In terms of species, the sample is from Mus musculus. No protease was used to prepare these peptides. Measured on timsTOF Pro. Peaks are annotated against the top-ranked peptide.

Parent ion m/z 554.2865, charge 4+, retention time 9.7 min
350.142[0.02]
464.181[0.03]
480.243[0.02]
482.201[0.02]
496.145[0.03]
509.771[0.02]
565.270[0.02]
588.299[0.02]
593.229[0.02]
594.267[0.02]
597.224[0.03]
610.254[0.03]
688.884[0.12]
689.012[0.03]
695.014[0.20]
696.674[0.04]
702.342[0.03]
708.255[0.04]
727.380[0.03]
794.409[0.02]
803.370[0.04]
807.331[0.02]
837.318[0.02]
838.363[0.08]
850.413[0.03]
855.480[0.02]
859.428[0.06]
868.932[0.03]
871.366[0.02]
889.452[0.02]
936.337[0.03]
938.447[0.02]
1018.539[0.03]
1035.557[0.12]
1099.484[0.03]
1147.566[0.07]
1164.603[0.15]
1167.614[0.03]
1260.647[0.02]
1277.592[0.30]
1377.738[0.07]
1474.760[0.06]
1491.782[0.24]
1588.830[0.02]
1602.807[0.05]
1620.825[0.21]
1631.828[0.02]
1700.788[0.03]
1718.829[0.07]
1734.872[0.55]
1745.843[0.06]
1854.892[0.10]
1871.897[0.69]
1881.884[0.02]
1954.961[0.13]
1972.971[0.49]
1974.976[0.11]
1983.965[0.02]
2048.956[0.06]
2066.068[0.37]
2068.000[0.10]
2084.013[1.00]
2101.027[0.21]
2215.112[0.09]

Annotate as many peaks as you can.
y8 (1035.557) | y9 +E (1164.603) | y11++ +VL (688.884) | y12 +D (1491.782) | y13 +E (1620.825) | y14 +N (1734.872) | y16 +TH (1972.971) | y17 +Q (2101.027) | b7 (838.363) | y6-NH3 (727.380) | y7-NH3 (855.480) | y8-NH3 (1018.539) | y8-NH3++ (509.771) | y12-NH3 (1474.760) | y13-H2O (1602.807) | y14-NH3++ (859.428) | y15-NH3 (1854.892) | y16-H2O (1954.961) | y17-NH3 (2084.013)

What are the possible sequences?
IQTHNEDVLEYKRRNGLE [99%]

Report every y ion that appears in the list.
y8, y9, y11, y12, y13, y14, y16 and y17.

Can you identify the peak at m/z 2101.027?
The peak at m/z 2101.027 is the ion y17, which here means the last 17 residues (QTHNEDVLEYKRRNGLE), charge 1+.

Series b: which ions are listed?
b7.